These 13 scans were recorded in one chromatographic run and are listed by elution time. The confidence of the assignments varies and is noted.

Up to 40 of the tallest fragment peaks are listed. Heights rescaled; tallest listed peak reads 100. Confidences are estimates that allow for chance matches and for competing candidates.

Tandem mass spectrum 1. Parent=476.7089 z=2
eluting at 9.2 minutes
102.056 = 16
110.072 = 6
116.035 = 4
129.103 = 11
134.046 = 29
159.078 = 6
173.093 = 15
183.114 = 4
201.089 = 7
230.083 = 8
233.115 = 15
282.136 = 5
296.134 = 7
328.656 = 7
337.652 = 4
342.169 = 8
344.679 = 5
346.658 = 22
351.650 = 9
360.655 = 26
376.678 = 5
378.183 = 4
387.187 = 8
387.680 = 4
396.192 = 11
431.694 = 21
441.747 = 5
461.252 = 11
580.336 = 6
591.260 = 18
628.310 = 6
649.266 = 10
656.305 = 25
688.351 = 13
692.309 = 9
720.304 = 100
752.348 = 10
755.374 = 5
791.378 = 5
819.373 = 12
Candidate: no confident match

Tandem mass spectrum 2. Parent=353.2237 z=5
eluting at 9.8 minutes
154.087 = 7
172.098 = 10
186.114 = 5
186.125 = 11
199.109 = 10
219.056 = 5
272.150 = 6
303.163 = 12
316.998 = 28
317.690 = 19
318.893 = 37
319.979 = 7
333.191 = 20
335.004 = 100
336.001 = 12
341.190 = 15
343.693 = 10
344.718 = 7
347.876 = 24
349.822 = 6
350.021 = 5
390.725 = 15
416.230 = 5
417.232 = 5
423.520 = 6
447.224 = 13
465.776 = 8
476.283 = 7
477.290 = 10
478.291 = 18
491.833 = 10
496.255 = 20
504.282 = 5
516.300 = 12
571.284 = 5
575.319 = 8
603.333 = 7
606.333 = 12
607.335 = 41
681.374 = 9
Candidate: unidentified

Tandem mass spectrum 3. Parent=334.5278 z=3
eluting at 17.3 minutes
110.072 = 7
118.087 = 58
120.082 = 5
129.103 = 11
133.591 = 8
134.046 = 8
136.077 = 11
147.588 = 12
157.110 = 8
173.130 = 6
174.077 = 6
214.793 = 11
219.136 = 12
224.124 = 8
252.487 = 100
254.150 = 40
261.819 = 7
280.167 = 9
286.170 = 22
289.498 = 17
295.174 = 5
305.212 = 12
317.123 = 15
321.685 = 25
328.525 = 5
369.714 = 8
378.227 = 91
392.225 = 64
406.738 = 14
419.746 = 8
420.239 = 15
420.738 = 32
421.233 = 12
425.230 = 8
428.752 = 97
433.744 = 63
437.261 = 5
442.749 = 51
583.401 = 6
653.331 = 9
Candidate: RHGRYLTV - strong, 85%; or anything else - very weak, 15%
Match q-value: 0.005; Residues the ladder does not order: R1-H2, G3-R4, Y5-L6
Annotation: {"392.225": "b6^2", "433.744": "b7-H2O^2", "118.087": "y1", "442.749": "b7^2", "254.150": "b4^2", "219.136": "y2", "147.588": "b2^2", "136.077": "Imm-Y", "653.331": "b5-NH3", "110.072": "Imm-H", "328.525": "prec-H2O^3"}

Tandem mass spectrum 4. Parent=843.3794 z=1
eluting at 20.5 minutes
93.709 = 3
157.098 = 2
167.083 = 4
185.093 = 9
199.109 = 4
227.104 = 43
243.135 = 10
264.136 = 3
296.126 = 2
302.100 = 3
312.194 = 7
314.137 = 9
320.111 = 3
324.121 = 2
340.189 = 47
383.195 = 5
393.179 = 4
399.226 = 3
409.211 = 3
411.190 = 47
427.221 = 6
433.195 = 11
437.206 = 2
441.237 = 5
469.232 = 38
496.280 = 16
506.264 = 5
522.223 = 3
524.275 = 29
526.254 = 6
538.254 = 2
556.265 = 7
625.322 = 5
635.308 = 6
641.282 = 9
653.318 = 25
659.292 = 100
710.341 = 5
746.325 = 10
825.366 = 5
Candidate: PSPEIEGD - very strong, 98%
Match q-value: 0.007; Residues the ladder does not order: P3-E4
Annotation: {"659.292": "y6", "411.190": "b4", "340.189": "int(PEI)", "227.104": "int(PE)", "469.232": "int(PEIE)", "524.275": "b5", "653.318": "b6", "496.280": "a5", "433.195": "y4", "746.325": "y7", "243.135": "int(EI)", "185.093": "b2", "314.137": "int(SPE)", "641.282": "y6-H2O", "427.221": "int(SPEI)", "526.254": "int(PEIEG)", "635.308": "b6-H2O", "825.366": "prec-H2O", "383.195": "a4", "506.264": "b5-H2O", "710.341": "b7", "625.322": "a6", "199.109": "int(PE-CO)", "393.179": "b4-H2O", "320.111": "y3", "302.100": "y3-H2O", "157.098": "a2", "296.126": "int(SPE-H2O)"}

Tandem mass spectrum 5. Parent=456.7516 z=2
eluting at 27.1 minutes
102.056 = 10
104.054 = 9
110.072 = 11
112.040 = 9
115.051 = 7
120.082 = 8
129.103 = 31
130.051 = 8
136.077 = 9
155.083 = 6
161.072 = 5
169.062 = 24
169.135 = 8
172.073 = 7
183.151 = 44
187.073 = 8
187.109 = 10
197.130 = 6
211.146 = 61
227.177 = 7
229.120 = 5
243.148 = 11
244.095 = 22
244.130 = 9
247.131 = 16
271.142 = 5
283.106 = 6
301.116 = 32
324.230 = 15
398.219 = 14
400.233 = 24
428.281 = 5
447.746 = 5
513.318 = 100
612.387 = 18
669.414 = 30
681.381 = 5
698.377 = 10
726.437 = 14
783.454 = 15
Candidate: [Acetyl]-SGGGVIRGPA - very strong, 99%
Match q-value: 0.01; Residues the ladder does not order: P9-A10
Annotation: {"513.318": "y5", "301.116": "b4", "669.414": "y7", "400.233": "y4", "169.062": "b2-H2O", "244.095": "b3", "612.387": "y6", "783.454": "y9", "726.437": "y8", "187.109": "y2", "102.056": "a1", "244.130": "y3", "130.051": "b1", "187.073": "b2", "172.073": "int(GGG)", "115.051": "int(GG)", "283.106": "b4-H2O", "155.083": "int(GP)", "447.746": "prec-H2O^2", "271.142": "int(GGGV)"}

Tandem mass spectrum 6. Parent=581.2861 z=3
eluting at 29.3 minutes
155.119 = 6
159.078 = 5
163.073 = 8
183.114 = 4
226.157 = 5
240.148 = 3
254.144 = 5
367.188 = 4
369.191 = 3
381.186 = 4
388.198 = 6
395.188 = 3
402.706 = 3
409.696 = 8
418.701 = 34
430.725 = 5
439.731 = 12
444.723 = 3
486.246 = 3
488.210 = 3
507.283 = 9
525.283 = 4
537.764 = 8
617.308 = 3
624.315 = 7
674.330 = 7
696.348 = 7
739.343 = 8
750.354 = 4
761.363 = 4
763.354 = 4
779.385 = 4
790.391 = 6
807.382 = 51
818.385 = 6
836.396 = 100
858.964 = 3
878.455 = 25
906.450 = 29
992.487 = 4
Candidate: PAVPSHSMVGITMDVGGS - weak, 45%; or anything else - weak, 55%
Annotation: {"836.396": "y9", "807.382": "b8", "906.450": "b9", "163.073": "y2", "790.391": "b16^2", "818.385": "y9-H2O", "761.363": "y8-H2O", "444.723": "b9-H2O^2", "395.188": "b8-H2O^2"}

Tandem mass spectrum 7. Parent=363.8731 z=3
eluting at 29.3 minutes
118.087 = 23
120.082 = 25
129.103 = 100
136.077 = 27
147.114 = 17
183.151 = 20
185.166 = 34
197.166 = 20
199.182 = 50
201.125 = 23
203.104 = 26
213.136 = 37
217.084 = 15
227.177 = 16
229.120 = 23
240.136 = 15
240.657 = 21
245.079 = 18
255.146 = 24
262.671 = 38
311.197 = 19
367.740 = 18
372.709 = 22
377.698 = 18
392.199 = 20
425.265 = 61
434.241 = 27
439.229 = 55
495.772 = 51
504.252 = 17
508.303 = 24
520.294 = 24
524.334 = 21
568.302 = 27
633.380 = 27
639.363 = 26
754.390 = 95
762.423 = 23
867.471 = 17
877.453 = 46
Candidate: VLDELKNMK - very strong, 99%
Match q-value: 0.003; Residues the ladder does not order: N7-M8
Annotation: {"129.103": "y1-H2O", "439.229": "y7^2", "495.772": "y8^2", "877.453": "y7", "185.166": "a2", "633.380": "y5", "520.294": "y4", "762.423": "y6", "372.709": "y6-H2O^2", "392.199": "y3", "147.114": "y1"}

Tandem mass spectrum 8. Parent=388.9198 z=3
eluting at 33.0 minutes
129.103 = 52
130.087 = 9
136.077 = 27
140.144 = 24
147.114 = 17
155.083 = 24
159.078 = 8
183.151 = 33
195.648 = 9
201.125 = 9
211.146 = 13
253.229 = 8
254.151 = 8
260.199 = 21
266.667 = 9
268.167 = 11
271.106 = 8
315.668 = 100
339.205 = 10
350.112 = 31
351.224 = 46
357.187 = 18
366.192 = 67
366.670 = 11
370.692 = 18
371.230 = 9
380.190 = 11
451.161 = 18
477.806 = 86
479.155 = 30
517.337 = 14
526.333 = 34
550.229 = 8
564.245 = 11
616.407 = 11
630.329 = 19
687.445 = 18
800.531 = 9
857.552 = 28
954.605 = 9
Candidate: LPPGLAVKELK - very strong, 99%
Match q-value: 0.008; Residues the ladder does not order: K8-E9
Annotation: {"477.806": "y9^2", "129.103": "y1-H2O", "351.224": "y10^3", "526.333": "y10^2", "183.151": "a2", "857.552": "y8", "260.199": "y2", "687.445": "y6", "147.114": "y1", "517.337": "y4", "211.146": "b2", "268.167": "int(PGL)", "616.407": "y5", "339.205": "int(PGLA)", "130.087": "y1-NH3", "800.531": "y7", "954.605": "y9", "371.230": "y3-H2O"}

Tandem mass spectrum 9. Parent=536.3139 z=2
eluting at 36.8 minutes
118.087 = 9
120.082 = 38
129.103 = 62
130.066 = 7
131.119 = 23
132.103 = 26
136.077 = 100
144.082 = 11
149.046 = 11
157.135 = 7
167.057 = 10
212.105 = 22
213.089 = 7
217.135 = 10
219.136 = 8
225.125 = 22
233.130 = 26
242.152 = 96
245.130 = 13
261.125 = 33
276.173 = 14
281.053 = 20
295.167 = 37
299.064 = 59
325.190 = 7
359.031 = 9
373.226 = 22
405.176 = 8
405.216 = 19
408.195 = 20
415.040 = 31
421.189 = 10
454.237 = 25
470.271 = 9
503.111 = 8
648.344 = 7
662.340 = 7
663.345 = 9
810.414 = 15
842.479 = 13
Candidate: none found

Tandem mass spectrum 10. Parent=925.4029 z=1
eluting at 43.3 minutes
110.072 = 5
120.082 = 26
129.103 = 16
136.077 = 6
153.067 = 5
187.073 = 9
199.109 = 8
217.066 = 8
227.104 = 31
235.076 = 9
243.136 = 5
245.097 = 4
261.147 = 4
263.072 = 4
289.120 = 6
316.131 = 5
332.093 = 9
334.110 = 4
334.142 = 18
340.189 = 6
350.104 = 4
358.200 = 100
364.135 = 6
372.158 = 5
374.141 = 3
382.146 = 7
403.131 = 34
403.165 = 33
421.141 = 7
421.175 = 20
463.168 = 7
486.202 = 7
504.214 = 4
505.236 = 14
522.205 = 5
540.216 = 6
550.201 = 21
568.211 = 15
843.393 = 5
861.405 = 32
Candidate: DAFSM[Oxidation]PEL - very strong, 98%
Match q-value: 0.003; Residues the ladder does not order: D1-A2, E7-L8
Annotation: {"358.200": "y3", "403.165": "b4-H2O", "861.405": "prec-CH4SO", "227.104": "int(PE)", "120.082": "Imm-F", "550.201": "b5-H2O", "421.175": "b4", "334.142": "b3", "568.211": "b5", "505.236": "y4", "235.076": "int(SM[Oxidation])", "187.073": "b2", "217.066": "int(SM[Oxidation]-H2O)", "199.109": "int(PE-CO)", "382.146": "int(FSM[Oxidation])", "364.135": "int(FSM[Oxidation]-H2O)", "540.216": "a5", "340.189": "y3-H2O", "243.136": "y2-H2O", "245.097": "int(M[Oxidation]P)", "504.214": "b5-CH4SO", "261.147": "y2", "374.141": "int(M[Oxidation]PE)"}

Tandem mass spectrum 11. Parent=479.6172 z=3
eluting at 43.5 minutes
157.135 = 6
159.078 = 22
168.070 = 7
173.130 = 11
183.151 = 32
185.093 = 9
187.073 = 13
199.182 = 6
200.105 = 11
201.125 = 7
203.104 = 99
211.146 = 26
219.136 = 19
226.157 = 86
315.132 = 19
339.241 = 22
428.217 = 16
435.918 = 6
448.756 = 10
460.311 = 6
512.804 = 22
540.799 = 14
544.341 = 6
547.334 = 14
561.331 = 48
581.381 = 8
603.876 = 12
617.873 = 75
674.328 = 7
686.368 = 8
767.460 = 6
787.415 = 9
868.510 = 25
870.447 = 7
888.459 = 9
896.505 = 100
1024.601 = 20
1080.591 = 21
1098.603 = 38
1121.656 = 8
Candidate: LPKPLTLRWEPS - very strong, 99%
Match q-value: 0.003; Residues the ladder does not order: L1-P2, P4-L5, W9-E10, P11-S12
Annotation: {"203.104": "y2", "226.157": "int(PK)", "617.873": "b10^2", "1098.603": "y9", "183.151": "a2", "211.146": "b2", "339.241": "b3", "1080.591": "y9-H2O", "540.799": "y9-H2O^2", "185.093": "y2-H2O", "888.459": "y7", "787.415": "y6", "581.381": "int(PLTLR)", "870.447": "y7-H2O", "674.328": "y5", "767.460": "int(PLTLRW)", "544.341": "b9-H2O^2", "460.311": "b8^2"}

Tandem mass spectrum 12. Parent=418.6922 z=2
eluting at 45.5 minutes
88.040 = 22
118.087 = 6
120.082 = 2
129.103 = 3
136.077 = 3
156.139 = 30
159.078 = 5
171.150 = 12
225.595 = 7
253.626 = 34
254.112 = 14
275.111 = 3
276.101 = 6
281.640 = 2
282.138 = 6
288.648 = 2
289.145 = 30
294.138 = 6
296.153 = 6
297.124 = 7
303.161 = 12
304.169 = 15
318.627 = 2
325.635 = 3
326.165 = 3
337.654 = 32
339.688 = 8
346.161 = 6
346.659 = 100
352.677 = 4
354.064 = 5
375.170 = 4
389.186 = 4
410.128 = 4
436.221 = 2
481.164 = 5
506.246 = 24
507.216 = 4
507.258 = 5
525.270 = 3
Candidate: not identified

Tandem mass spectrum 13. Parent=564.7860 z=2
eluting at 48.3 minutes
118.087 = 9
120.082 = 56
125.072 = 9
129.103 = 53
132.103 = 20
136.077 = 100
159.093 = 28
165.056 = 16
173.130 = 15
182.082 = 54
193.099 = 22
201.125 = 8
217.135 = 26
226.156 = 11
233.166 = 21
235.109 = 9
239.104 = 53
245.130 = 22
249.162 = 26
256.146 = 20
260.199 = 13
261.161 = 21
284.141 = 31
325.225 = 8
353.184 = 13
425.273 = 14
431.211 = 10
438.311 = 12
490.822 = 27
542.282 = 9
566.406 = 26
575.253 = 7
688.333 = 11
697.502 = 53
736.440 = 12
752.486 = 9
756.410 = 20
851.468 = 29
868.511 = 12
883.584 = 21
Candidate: YAAEIASALGY - weak, 60%; or anything else - weak, 40%
Annotation: {"136.077": "Imm-Y", "182.082": "y1", "239.104": "y2", "688.333": "b7-H2O", "235.109": "b2"}

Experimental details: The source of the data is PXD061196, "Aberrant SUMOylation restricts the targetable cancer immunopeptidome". Taxon: Homo sapiens. The study asks how aberrant SUMOylation shapes the HLA class-I immunopeptidome of lymphoma and other cancer cells. A panel of lymphoma cell lines was profiled by HLA-I ligandomics, and selected lines were treated with the SUMOylation inhibitor subasumstat (TAK-981), IFN-gamma or both. This deposit holds a single HLA class-I ligand run from one untreated panel cell line. The sample: strain: Karpas-1106P; material: cells (cell line); health: primary mediastinal large B-cell lymphoma; extract: HLA class-I bound peptides (W6/32 immunopurification). No protease was used to prepare these peptides. Instrument used: Q Exactive. Fragmentation used: HCD.